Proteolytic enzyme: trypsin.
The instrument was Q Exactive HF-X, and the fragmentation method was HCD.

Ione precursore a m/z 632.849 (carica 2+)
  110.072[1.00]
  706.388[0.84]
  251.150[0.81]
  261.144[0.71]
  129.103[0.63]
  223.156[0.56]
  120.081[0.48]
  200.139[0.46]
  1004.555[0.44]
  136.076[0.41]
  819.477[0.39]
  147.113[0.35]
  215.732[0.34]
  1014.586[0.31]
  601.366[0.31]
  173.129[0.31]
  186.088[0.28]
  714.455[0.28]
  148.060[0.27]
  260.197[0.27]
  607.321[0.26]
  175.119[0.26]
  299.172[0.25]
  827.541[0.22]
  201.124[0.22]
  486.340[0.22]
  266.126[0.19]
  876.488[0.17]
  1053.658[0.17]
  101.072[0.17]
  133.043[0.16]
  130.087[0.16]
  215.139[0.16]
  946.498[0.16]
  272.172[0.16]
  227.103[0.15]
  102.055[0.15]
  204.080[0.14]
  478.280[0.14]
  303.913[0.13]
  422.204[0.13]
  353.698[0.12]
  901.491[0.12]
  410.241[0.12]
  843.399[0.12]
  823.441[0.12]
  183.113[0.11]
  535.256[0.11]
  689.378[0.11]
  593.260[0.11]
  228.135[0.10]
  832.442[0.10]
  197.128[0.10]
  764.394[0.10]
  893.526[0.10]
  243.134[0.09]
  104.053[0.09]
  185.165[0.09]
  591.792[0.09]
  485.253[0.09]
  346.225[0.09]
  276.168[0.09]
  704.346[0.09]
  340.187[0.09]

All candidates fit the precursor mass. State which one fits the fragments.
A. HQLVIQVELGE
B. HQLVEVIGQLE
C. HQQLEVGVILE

The answer is B, HQLVEVIGQLE.

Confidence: 0.99
Marked peaks: 101.072 = imm(Q), 102.055 = imm(E), 110.072 = imm(H), 148.060 = y(1), 243.134 = y(2)-H2O, 261.144 = y(2), 266.126 = b(2), 299.172 = internal IGQ, 353.698 = b(6)^2, 410.241 = b(7)^2, 478.280 = b(4), 607.321 = b(5), 706.388 = b(6), 819.477 = b(7), 876.488 = b(8), 1004.555 = b(9)